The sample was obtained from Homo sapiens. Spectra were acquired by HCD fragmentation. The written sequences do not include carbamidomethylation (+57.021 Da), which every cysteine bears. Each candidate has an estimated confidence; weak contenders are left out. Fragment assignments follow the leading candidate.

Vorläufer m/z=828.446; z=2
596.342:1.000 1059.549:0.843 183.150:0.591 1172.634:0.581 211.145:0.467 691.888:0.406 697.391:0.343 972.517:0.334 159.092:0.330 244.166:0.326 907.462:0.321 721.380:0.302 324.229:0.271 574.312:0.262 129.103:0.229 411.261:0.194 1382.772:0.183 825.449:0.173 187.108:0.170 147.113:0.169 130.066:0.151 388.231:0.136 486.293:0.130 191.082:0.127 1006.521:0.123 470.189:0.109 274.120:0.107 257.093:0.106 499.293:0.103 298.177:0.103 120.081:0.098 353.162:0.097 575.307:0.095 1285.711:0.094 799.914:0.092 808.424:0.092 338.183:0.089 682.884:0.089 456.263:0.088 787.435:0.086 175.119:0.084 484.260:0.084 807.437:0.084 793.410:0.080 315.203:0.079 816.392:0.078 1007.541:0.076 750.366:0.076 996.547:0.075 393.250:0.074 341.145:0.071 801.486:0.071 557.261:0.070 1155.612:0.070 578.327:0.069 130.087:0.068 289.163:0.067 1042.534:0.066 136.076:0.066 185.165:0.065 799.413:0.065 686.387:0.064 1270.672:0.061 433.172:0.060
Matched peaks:
- 147.113: y1
- 244.166: y2
- 315.203: y3
- 499.293: y5
- 596.342: y6
- 697.391: y7
- 825.449: y8
- 972.517: y9
- 1059.549: y10
- 1172.634: y11
- 1285.711: y12
- 1382.772: y13
- 691.888: y13²⁺
- 274.120: b2
- 484.260: b4
- 129.103: y1-H2O
- 130.087: y1-NH3
- 298.177: y3-NH3
- 578.327: y6-H2O
- 807.437: y8-H2O
- 808.424: y8-NH3
- 1155.612: y11-NH3
- 682.884: y13-H2O²⁺
- 353.162: b3-H2O
- 1042.534: b9-H2O
- 456.263: a4
- 183.150: PI-CO internal
- 211.145: PI internal
- 324.229: PIL internal
- 411.261: SPIL internal
- 686.387: PILSFQ internal
- 120.081: immonium F
- 159.092: immonium W
Sequence: WSPILSFQTPPSAPK (near certain)
Mods: none
Formula: C79H118N18O21
Monoisotopic mass: 1654.8719 Da
Matched intensity: 70%
Bond coverage: 12 of 14
Neutral mass: 1654.877 Da
Stretches of unproven order: W1-S2, P11-S12